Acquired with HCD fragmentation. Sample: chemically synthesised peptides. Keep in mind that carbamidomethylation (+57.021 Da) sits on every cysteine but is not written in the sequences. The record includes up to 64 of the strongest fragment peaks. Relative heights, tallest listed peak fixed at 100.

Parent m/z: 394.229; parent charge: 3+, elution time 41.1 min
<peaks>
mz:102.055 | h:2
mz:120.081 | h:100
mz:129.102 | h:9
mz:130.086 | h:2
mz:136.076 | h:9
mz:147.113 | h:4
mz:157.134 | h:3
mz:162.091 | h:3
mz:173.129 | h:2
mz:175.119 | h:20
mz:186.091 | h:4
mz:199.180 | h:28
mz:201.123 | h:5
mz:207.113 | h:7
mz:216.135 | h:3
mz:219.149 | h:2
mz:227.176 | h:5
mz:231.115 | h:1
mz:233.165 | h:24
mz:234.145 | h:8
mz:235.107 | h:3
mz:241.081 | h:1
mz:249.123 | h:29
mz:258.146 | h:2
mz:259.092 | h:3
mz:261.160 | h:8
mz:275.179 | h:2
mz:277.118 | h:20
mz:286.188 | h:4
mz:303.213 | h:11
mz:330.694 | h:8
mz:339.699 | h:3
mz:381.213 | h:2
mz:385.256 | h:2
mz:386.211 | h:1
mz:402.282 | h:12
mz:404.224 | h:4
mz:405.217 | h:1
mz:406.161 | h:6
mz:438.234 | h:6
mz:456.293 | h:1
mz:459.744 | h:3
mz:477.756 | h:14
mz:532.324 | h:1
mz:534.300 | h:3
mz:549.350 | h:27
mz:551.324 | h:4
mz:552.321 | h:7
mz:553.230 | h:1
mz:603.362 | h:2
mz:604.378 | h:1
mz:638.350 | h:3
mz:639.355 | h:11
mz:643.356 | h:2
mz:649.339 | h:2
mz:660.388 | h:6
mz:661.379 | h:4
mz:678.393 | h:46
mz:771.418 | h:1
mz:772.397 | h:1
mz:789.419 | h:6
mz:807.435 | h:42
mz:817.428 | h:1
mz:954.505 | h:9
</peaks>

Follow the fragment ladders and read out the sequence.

The uncharged mass of the precursor at m/z 394.229 (3+) is 1179.665 Da.

Reading from the C-terminal end, the y series starts at water plus a proton (19.018):
y1 175.119: +156.101 = R
y2 303.213: +128.094 = K
y3 402.282: +99.069 = V
y4 549.350: +147.068 = F
y5 678.393: +129.043 = E
y6 807.435: +129.042 = E
y7 954.505: +147.070 = F
Gap from the last y ion to MH+: 226.17 = a mass that would fit L/I + L/I

Partial sequence: (226.17 Da)FEEFVKR.

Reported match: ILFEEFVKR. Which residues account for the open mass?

The gap of 226.17 is IL, calculated 226.168.
The peptide's calculated mass is 1179.665 Da.

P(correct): 99%
Peak annotations: imm. E (102.055), imm. F (120.081), y1 (175.119), a2 (199.180), b2 (227.176), int. LF-CO (233.165), int. EE-H2O (241.081), int. FE-CO (249.123), int. EE (259.092), int. LF (261.160), y4^2 (275.179), int. FE (277.118), y2-NH3 (286.188), y2 (303.213), y5-H2O^2 (330.694), y5^2 (339.699), y3-NH3 (385.256), y3 (402.282), y6^2 (404.224), int. FEE (406.161), y7^2 (477.756), y4-NH3 (532.324), y8^2 (534.300), y4 (549.350), int. FEEF (553.230), y5-H2O (660.388), y5 (678.393), y6-H2O (789.419), y6 (807.435), y7 (954.505)